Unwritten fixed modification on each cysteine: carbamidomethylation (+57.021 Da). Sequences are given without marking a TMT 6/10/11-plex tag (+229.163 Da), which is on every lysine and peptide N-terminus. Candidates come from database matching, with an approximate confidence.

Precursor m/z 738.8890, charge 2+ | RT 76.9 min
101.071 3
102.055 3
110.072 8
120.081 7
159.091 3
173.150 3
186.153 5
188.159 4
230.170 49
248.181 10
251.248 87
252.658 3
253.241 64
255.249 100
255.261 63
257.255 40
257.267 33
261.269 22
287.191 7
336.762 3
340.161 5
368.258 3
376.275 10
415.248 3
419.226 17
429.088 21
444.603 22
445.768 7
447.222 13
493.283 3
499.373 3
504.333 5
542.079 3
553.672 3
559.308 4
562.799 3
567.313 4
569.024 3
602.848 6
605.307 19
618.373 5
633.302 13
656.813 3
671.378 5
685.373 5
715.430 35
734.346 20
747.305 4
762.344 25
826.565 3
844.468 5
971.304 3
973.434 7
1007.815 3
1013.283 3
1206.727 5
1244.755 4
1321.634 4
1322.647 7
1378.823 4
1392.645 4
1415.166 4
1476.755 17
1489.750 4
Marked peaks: y1 +K = 376.275 | y2 +Q = 504.333 | y3 +N = 618.373 | y4 +P = 715.430 | y5 +E = 844.468 | b1 +G = 287.191 | b2 +C = 447.222 | b3 +W = 633.302 | b4 +E = 762.344 | b6 +PN = 973.434 | a2 = 419.226 | a3 = 605.307 | a4 = 734.346 | prec = 1476.755 | immonium Q = 101.071 | immonium E = 102.055 | immonium W = 159.091 | whole tag = 230.170
Interpretation: GCWEPNQK
Probability: 0.99
Also possible: none in contention
Molecular formula: C59[13C]8H103N15[15N]2O18S | Monoisotopic mass: 1475.7597 Da | Cleavages seen: 7 of 7

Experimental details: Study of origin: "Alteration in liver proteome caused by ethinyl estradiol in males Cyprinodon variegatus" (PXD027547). Sample organism: Cyprinodon variegatus. Sample details: run type: fraction series; material: liver; sex: male; TMT mix: 5 ethinyl estradiol 100 ng/L pools and 5 solvent control (DMSO) pools; time: 7 days exposure. Digest: trypsin. Mass spectrometer used: LTQ Orbitrap Elite.